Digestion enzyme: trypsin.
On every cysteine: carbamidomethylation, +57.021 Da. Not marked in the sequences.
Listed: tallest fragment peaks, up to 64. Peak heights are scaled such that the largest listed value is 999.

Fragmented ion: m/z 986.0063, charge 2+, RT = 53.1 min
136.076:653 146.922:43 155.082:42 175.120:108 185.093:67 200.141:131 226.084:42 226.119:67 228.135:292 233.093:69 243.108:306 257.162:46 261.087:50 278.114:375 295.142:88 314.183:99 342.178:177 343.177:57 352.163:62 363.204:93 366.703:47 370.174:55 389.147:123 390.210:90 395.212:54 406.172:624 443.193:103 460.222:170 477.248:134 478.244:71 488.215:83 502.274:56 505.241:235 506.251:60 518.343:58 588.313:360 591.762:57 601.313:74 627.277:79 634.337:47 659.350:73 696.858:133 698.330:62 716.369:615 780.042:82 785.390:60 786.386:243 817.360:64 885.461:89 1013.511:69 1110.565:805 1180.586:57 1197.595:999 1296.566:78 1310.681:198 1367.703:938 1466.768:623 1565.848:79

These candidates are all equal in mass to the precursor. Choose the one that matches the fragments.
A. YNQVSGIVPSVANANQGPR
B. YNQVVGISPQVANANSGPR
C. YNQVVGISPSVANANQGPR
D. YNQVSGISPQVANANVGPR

YNQVVGISPQVANANSGPR, option B. Matching b and y ions: 8 for A, 13 for B, 11 for C and 6 for D.

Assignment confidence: almost certain
Marked peaks: y1 +R at 175.12; y8 at 786.39; y9 +V at 885.46; y10 +Q at 1013.51; y11 +P at 1110.57; y12 +S at 1197.60; y13 +I at 1310.68; y14 +G at 1367.70; y15 +V at 1466.77; y16 +V at 1565.85; b2 +YN at 278.11; b3 +Q at 406.17; b4 +V at 505.24; b2-NH3 at 261.09; b3-NH3 at 389.15; b4-NH3 at 488.22; a4 at 477.25; int. GP at 155.08; int. SP at 185.09; int. QV-CO at 200.14; int. PQ at 226.12; int. QV at 228.14; int. NQ at 243.11; int. NQV at 342.18; immonium Y at 136.08